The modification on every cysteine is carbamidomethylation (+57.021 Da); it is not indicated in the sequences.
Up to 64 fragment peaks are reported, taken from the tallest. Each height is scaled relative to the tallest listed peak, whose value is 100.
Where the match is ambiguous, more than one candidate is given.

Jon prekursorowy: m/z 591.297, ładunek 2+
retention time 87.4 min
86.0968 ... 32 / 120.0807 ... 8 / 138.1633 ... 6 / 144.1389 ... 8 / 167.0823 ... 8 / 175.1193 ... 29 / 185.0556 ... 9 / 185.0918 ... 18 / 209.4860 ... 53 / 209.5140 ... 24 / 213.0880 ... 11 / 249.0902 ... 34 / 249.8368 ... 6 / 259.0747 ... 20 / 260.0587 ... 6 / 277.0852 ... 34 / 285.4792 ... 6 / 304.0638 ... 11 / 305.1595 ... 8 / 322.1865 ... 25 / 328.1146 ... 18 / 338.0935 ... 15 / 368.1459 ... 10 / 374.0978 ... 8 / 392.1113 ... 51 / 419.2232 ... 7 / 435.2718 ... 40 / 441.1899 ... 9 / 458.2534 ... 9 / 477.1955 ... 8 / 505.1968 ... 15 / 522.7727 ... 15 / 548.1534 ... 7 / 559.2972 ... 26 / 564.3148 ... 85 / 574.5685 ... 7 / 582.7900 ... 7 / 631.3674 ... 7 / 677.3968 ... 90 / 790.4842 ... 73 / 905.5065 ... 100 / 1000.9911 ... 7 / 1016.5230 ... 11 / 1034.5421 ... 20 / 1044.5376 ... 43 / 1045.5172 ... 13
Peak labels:
y1+	175.12
y2+	322.19
y3+	435.27
y4+	564.31
y5+	677.40
y6+	790.48
y7+	905.51
y8+	1034.54
b2+	277.09
b3+	392.11
b4+	505.20
y2-NH3+	305.16
b2-CH4SO+	213.09
b2-H2O+	259.07
b3-CH4SO+	328.11
b3-H2O+	374.10
a2+	249.09
precursor-CH4SO++	559.30
precursor-NH3++	582.79
imm(L/I)	86.10
imm(F)	120.08
Ranking:
* M[+15.9949]EDLLELFR, 99%
Modified residues: oxidation on M1 | Chemical formula: C52H84N12O17S | Explained intensity: 69% | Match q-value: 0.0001 | From protein: Ribosomal protein RPS15 (TGRH88_024580, A0A7J6K8A0) | Observed mass: 1180.579 Da | Residues the ladder does not order: none

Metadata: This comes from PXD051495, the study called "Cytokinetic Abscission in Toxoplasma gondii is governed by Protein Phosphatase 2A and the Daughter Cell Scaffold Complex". Material from Toxoplasma gondii was analysed. The study characterizes a predicted protein phosphatase 2A complex (PP2A-2) and Daughter Cell Scaffold proteins needed for cytokinetic abscission in Toxoplasma gondii tachyzoites. Co-immunoprecipitation of epitope-tagged PP2A-A2 (myc) and PP2A-C2 (Ty) from conditional knockdown strains, with the parental DiCre strain as control, was analysed by mass spectrometry to find interacting partners, in one biological replicate; the soluble input fraction was also analysed. Digestion enzyme: trypsin. Spectrometer: Q Exactive HF.